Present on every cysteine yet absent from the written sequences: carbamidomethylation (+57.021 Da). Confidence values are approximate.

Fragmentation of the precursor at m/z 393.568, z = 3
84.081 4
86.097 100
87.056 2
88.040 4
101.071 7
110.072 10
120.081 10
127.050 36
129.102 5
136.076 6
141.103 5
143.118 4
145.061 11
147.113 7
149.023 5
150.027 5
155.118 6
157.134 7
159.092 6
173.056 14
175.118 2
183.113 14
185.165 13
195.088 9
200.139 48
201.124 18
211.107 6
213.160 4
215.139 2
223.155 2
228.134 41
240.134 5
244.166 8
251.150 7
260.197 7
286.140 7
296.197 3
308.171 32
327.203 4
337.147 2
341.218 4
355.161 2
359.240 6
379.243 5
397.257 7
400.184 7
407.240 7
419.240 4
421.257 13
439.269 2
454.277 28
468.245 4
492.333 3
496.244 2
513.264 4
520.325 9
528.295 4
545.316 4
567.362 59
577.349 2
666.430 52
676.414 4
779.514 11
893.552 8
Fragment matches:
86.10 → Imm-L/I
567.36 → y5+
666.43 → y6+
200.14 → internal-IN-CO
228.13 → internal-IN
308.17 → internal-LGH
454.28 → y4+
173.06 → b2+
185.17 → internal-IV-CO
421.26 → internal-LGHL
145.06 → a2+
779.51 → y7+
110.07 → Imm-H
195.09 → internal-GH
893.55 → y8+
400.18 → b4+
407.24 → internal-VLGH
286.14 → b3+
397.26 → y3+
260.20 → y2+
147.11 → y1+
251.15 → internal-HL
379.24 → y3-H2O+
129.10 → y1-H2O+
213.16 → internal-IV
341.22 → internal-INI
327.20 → internal-NIV
513.26 → b5+
88.04 → Imm-D
84.08 → Imm-K-NH3
87.06 → Imm-N
223.16 → internal-HL-CO
496.24 → b5-NH3+
Interpretation: GDINIVLGHLK, secure, 99%
Modifications: none
Share of listed intensity explained: 73%
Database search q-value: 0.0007
Protein match: Elongation factor 3 (SMACR_03040, A0A8S8ZNZ7)
Location: 341-351
Observed mass: 1177.682 Da
Peptide ends: one end was not made by the enzyme
Residues the ladder does not order: G1-D2

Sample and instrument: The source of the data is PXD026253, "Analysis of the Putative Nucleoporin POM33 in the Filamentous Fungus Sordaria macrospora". Sample: Sordaria macrospora. The study asks which proteins interact with the putative nucleoporin POM33 in Sordaria macrospora, and whether it anchors the STRIPAK complex. TagRFP-T pulldowns from a POM33-TagRFP-T complemented deletion strain were compared with a free TagRFP-T control strain, with three biological replicates in two independent experiments, followed by label-free quantification. The sample: material: mycelium; medium: biomalt maize medium (BMM), liquid; time: 3 days growth; extract: anti-TagRFP-T pulldown, in-gel tryptic digest. The protease here was trypsin. The instrument in this experiment was Q Exactive HF. The software merged each recognised isotope cluster into one peak at charge 1.